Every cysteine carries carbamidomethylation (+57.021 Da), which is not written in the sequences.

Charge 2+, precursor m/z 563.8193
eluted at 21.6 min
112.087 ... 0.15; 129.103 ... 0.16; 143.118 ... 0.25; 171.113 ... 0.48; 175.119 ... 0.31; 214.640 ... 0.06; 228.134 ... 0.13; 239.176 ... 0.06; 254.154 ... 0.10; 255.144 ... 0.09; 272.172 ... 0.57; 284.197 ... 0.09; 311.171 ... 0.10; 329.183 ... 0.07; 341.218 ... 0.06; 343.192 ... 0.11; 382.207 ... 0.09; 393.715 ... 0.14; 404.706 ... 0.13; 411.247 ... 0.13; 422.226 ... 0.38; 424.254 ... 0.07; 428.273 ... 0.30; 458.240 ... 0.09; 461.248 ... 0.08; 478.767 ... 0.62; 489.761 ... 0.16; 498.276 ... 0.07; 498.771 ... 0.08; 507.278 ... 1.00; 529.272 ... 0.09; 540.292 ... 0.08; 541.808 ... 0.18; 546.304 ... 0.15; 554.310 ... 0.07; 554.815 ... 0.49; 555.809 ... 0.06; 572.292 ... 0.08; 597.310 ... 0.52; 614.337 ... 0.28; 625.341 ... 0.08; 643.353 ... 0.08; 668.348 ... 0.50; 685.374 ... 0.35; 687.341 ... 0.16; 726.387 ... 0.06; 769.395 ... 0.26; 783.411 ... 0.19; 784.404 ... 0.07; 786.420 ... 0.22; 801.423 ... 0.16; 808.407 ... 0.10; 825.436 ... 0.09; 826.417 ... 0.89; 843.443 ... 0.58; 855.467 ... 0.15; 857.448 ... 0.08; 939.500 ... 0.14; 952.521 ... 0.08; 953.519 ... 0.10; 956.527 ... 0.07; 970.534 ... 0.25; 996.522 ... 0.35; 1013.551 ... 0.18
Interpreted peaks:
175.119,y1 +R
272.172,y2 +P
428.273,y3 +R
614.337,y5 +GE
685.374,y6 +A
343.192,y6++
786.420,y7 +T
393.715,y7++
843.443,y8 +G
422.226,y8++
956.527,y9 +L
478.767,y9++
1013.551,y10 +G
507.278,y10++
171.113,b2 +LG
284.197,b3 +L
341.218,b4 +G
855.467,b9
952.521,b10 +P
255.144,y2-NH3
411.247,y3-NH3
540.292,y4-NH3
597.310,y5-NH3
668.348,y6-NH3
769.395,y7-NH3
825.436,y8-H2O
826.417,y8-NH3
939.500,y9-NH3
996.522,y10-NH3
498.276,y10-H2O++
424.254,b5-H2O
143.118,a2
554.815,precursor-H2O++
228.134,int(GLG)
329.183,int(GLGT)
112.087,Imm-R-NH3
Assignment: LGLGTAGERPR
Confidence: firm
PTMs: none | Calculated monoisotopic mass: 1125.6255 Da | Error: -1.2 ppm | Share of listed intensity explained: 77% | Measured neutral mass: 1125.624 Da | Order taken from the database: G7-E8

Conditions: Conditions of this sample: run type: standard. Fragmentation | HCD. No biological sample was used; the peptides were synthesised.